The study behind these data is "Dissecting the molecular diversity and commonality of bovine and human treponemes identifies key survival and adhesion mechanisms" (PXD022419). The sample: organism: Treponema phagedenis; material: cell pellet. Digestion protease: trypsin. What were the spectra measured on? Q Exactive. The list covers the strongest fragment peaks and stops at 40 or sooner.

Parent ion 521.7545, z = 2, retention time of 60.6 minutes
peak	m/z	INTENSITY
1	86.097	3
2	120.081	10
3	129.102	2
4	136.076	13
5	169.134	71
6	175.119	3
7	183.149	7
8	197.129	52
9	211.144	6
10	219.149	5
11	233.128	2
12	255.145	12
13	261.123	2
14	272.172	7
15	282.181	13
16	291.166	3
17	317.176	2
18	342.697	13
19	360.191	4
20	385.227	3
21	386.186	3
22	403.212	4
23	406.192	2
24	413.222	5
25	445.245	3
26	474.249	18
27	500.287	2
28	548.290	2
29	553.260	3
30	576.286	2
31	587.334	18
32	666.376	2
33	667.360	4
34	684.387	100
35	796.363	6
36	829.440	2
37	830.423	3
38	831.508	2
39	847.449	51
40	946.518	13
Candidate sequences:
1. VFGWFDGSK | probable, 90%
Modified residues: none
Formula: C51H67N11O13
Monoisotopic mass: 1041.4920 Da
Share of listed intensity explained: 6%
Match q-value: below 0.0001
Neutral mass: 1041.494 Da
Stretches of unproven order: V1-F2, G3-W4, G7-K9
Annotation: 291.166 y3 +GSK | 406.192 y4 +D | 553.260 y5 +F | 796.363 y7 +GW | 129.102 y1-18 | 219.149 a2 | 120.081 imm(F)